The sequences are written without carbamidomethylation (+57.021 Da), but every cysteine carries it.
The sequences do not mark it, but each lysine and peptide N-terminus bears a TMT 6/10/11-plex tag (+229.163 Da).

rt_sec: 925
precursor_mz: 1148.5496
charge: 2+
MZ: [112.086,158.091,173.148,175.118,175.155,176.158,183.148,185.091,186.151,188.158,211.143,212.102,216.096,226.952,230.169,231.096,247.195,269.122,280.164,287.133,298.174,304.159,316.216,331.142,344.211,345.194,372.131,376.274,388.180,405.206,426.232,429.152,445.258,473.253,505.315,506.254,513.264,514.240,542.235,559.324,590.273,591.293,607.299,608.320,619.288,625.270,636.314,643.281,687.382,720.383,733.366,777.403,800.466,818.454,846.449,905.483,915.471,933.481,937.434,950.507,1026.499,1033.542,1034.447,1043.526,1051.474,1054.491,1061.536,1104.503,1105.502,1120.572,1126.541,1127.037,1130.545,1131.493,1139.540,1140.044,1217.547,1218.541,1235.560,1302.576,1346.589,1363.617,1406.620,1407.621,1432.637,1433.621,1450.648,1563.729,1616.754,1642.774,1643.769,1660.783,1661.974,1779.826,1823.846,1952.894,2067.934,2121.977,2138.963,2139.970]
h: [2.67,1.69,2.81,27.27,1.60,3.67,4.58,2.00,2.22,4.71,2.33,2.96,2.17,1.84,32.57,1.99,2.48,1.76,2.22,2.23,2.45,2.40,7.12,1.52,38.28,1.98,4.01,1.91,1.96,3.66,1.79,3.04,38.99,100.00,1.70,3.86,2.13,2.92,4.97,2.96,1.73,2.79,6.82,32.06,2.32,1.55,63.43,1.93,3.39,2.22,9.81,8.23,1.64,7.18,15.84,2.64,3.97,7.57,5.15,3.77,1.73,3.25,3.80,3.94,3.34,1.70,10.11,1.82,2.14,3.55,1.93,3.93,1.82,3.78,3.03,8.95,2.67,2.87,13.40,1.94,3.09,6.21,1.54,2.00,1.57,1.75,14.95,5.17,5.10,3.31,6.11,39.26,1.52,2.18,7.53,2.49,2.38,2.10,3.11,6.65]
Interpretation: NEYPLSQSPNCGITTTER - very strong, 99%
Mods: only the fixed ones
Formula: C93[13C]4H155N26[15N]O35S
Theoretical neutral mass: 2295.1004 Da
Explained intensity: 87%
Backbone bonds with an ion: 16 of 17
Matched peaks:
- 175.12: y1
- 304.16: y2
- 405.21: y3
- 506.25: y4
- 607.30: y5
- 720.38: y6
- 777.40: y7
- 937.43: y8
- 1051.47: y9
- 1235.56: y11
- 1363.62: y12
- 1450.65: y13
- 1563.73: y14
- 1660.78: y15
- 1823.85: y16
- 1952.89: y17
- 344.21: b1
- 473.25: b2
- 636.31: b3
- 733.37: b4
- 846.45: b5
- 933.48: b6
- 1061.54: b7
- 2121.98: b17
- 158.09: y1-NH3
- 287.13: y2-NH3
- 388.18: y3-NH3
- 590.27: y5-NH3
- 1034.45: y9-NH3
- 1131.49: y10-NH3
- 1217.55: y11-H2O
- 1218.54: y11-NH3
- 1346.59: y12-NH3
- 1432.64: y13-H2O
- 1433.62: y13-NH3
- 1642.77: y15-H2O
- 1643.77: y15-NH3
- 619.29: b3-NH3
- 915.47: b6-H2O
- 1043.53: b7-H2O
- 316.22: a1
- 445.26: a2
- 608.32: a3
- 818.45: a5
- 905.48: a6
- 1033.54: a7
- 1139.54: prec-H2O++
- 1140.04: prec-NH3++
- 183.15: internal PL-CO
- 185.09: internal SP
- 211.14: internal PL
- 212.10: internal PN
- 216.10: internal SQ
- 231.10: internal TE
- 280.16: internal PLS-H2O
- 298.17: internal PLS
- 331.14: internal CGI
- 372.13: internal PNC
- 426.23: internal PLSQ
- 429.15: internal PNCG
- 513.26: internal PLSQS
- 542.24: internal PNCGI
- 643.28: internal PNCGIT
- 112.09: immonium R-NH3
- 230.17: tag ion

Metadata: The peptides result from digestion with trypsin. Spectra were acquired by HCD fragmentation.